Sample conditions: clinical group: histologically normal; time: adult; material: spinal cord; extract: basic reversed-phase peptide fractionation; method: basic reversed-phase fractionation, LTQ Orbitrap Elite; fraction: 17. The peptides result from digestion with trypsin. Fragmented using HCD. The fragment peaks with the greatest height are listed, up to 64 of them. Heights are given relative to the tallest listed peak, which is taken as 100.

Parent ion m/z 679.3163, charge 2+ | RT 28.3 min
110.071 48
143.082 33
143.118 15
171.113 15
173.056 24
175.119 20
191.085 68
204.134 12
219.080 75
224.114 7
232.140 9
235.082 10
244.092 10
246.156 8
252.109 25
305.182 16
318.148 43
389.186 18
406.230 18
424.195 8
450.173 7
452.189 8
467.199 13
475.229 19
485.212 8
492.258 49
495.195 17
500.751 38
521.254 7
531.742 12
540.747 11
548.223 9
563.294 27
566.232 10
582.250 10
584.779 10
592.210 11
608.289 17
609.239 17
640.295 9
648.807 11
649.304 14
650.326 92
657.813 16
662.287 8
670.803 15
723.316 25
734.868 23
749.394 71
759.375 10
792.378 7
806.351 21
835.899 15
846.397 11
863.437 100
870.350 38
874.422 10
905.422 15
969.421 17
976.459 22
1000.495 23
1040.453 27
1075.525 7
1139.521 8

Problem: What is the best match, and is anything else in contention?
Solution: (carb)-EANHNVSAPYGR
Reliability: secure, 99%
Other contenders: none

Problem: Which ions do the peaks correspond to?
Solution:
- Imm-H, 110.07
- b1, 173.06
- y1, 175.12
- int(NH-28), 224.11
- y2, 232.14
- b2, 244.09
- int(NH), 252.11
- a4, 467.20
- y4-17, 475.23
- y4, 492.26
- b4, 495.20
- y9(2+), 500.75
- y5, 563.29
- y11-17(2+), 584.78
- b5-17, 592.21
- b5, 609.24
- y6, 650.33
- prec-17(2+), 670.80
- y7, 749.39
- y8, 863.44
- y9, 1000.50

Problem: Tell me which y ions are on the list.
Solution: y1, y2, y4, y5, y6, y7, y8 and y9.

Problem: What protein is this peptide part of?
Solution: Cytoplasmic FMR1-interacting protein 1 (CYFIP1, Q7L576), residues 827 to 838; it is shared, with other genes numbering 1.

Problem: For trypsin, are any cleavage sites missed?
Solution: Missed sites: 0.

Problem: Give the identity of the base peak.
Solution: The peak at m/z 863.437 is y8: the last 8 residues (NVSAPYGR), charge 1+.